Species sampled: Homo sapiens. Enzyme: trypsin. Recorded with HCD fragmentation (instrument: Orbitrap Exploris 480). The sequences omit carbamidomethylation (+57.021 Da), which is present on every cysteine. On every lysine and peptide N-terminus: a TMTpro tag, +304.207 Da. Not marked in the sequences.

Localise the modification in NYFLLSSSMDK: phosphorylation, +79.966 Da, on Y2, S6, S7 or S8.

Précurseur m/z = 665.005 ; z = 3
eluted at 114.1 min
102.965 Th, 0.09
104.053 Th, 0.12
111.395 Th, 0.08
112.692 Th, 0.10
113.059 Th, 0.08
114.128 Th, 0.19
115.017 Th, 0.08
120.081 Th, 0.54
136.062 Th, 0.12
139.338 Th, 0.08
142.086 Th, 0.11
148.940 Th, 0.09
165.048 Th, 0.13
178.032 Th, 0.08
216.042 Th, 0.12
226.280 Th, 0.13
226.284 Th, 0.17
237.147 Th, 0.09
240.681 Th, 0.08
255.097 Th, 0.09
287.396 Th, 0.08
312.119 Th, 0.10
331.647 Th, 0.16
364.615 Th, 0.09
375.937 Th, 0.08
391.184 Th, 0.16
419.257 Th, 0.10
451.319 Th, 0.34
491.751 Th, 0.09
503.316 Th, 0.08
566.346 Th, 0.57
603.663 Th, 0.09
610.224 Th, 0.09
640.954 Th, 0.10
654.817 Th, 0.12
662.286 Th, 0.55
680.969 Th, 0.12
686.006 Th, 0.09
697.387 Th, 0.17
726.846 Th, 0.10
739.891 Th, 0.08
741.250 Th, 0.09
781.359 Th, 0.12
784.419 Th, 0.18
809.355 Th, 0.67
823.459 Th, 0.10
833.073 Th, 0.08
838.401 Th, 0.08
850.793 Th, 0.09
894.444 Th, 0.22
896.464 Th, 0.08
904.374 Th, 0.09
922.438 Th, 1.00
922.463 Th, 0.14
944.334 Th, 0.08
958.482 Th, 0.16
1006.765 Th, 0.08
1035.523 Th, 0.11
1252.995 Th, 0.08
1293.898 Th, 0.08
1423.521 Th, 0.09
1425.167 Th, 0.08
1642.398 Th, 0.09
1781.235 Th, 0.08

The modification sits at Y2, so the peptide is NY(+79.97)FLLSSSMDK. Evidence: b_2 at 662.286, b_3 at 809.355 and b_4 at 922.438. Fits Y2. Does not fit S6. Y2 accounts for b_2 at 662.286, b_3 at 809.355 and b_4 at 922.438, which S7 cannot do. The modification must be on Y2, not on S8, to fit b_2 at 662.286, b_3 at 809.355 and b_4 at 922.438.

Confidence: near certain
Assignments: 104.053 [immonium M], 120.081 [immonium F], 216.042 [immonium Y(ph)], 419.257 [b_1], 451.319 [y_1], 566.346 [y_2], 662.286 [b_2], 697.387 [y_3], 781.359 [a_3], 784.419 [y_4], 809.355 [b_3], 894.444 [a_4], 922.438 [b_4], 958.482 [y_6], 1035.523 [b_5]